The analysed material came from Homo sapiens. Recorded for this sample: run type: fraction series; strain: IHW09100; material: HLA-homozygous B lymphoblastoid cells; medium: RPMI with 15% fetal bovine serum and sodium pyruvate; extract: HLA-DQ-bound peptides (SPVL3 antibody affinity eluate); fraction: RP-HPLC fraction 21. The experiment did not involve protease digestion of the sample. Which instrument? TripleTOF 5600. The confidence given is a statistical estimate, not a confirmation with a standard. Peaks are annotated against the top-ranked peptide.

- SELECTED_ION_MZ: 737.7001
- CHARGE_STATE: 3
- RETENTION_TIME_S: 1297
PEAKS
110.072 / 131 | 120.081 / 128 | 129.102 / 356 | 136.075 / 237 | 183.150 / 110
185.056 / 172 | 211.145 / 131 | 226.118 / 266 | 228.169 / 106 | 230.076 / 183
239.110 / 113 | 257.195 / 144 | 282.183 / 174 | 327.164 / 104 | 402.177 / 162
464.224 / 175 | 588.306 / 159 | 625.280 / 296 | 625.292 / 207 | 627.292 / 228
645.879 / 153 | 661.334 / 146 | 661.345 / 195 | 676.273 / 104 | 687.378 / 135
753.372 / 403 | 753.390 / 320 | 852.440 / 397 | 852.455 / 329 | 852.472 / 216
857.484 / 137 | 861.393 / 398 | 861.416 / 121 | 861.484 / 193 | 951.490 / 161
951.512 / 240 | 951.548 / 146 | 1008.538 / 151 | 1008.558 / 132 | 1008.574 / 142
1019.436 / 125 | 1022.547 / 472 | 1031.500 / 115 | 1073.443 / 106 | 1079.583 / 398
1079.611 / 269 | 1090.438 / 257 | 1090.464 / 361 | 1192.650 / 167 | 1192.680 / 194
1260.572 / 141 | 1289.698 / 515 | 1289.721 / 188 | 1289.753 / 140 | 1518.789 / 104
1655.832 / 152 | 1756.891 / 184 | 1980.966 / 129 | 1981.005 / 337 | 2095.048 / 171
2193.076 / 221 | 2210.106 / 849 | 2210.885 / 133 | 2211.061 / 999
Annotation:
ion	m/z
imm H	110.072
imm F	120.081
imm Y	136.075
b2	230.076
int. PQT	327.164
int. THY	402.177
int. PQTH	464.224
y11-NH3 2+	588.306
y5	625.280
int. PQTHY	627.292
y17 3+	661.334
b6-NH3	676.273
y6	753.372
y7	852.440
y8	951.512
b8	1019.436
y9	1022.547
b9-NH3	1073.443
b9	1090.464
y11	1192.650
b11	1260.572
y13	1518.789
y14	1655.832
y15	1756.891
p	2211.061
First choice: DNPQTHYYAVAVVKKDTDF, 0.99
Modifications: none
Monoisotopic mass: 2210.0644 Da
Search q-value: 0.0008
Source protein: Serotransferrin (TF, Q29443)
Position in protein: 107-125
Species: Bos taurus
Observed mass: 2210.078 Da